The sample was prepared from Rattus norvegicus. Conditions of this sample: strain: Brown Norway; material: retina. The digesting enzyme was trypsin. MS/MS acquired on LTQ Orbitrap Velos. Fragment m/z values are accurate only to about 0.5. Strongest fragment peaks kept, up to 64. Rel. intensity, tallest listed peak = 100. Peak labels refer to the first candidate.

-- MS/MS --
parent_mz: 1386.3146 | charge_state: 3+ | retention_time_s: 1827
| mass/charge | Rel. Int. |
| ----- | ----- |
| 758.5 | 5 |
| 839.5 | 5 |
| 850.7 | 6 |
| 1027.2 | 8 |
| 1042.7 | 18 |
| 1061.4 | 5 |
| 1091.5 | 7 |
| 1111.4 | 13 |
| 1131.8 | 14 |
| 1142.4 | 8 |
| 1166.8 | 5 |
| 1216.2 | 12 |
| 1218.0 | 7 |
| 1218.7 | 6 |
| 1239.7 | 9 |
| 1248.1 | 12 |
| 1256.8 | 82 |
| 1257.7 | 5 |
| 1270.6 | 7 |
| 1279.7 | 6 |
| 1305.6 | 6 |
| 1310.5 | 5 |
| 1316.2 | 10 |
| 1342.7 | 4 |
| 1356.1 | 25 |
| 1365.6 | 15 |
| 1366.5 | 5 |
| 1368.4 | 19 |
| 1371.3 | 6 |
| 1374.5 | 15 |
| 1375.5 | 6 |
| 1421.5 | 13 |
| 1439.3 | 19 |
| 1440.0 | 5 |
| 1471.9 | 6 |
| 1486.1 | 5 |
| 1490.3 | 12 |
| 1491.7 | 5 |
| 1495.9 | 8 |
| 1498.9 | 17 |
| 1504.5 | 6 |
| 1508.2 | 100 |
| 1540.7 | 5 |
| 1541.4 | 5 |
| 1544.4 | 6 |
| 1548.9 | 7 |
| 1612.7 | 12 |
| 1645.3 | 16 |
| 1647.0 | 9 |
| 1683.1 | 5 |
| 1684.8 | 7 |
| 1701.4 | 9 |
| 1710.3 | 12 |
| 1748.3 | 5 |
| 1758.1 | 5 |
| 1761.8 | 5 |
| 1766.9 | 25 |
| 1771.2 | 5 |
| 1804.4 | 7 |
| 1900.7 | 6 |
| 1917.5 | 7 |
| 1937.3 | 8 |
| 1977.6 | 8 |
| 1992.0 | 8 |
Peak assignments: 1131.8 [y10], 1612.7 [y14], 1042.7 [y17^2], 1111.4 [y18^2], 1256.8 [y20^2], 1342.7 [y22^2], 1371.3 [y23^2], 1508.2 [y25^2], 1710.3 [y28^2], 1766.9 [y29^2], 1216.2 [y30^3], 1027.2 [b8], 1142.4 [b9], 1771.2 [b29^2], 1992.0 [b33^2], 1701.4 [y28-H2O^2]
Possible identities:
1. GYQYILEC(cam)DHHGGDYKHWREWGTHAQTSQIQSIR: probable
Modifications: carbamidomethylation on C8; Elemental formula: C183H262N56O55S; Calculated mass: 4155.9147 Da; Mass error: +1.8 ppm; Species: Rattus norvegicus; Observed mass: 4155.922 Da